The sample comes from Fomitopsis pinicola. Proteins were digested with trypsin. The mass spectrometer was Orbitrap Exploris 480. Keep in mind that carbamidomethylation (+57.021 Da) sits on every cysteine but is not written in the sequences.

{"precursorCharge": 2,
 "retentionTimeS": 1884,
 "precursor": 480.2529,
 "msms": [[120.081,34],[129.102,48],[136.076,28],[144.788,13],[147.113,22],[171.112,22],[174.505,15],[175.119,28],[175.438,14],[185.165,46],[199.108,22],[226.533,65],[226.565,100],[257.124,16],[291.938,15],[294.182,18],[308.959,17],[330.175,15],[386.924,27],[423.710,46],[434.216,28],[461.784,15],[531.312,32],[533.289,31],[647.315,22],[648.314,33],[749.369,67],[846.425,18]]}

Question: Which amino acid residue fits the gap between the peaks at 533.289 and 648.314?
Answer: gap=115.025; residue=aspartate (D); residue mass=115.027

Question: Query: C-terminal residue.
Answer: Arginine (R).

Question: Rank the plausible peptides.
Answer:
1) LPTDVVCR, very high

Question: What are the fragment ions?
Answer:
| m/z | ion |
|---|---|
| 175.12 | y1 |
| 294.18 | b3-H2O |
| 423.71 | y7 2+ |
| 434.22 | y3 |
| 533.29 | y4 |
| 648.31 | y5 |
| 749.37 | y6 |
| 846.43 | y7 |

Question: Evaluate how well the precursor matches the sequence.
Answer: With a calculated m/z of 480.2526, the error comes to +0.7 ppm.

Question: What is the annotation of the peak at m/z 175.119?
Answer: The signal at m/z 175.119 is annotated y1: the last residue (R), charge 1+.

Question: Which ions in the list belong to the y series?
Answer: y1, y3, y4, y5, y6 and y7.

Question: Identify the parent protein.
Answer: BTB domain-containing protein (FOMPIDRAFT_1047392, S8FXR5, Fomitopsis schrenkii), residues 241 to 248.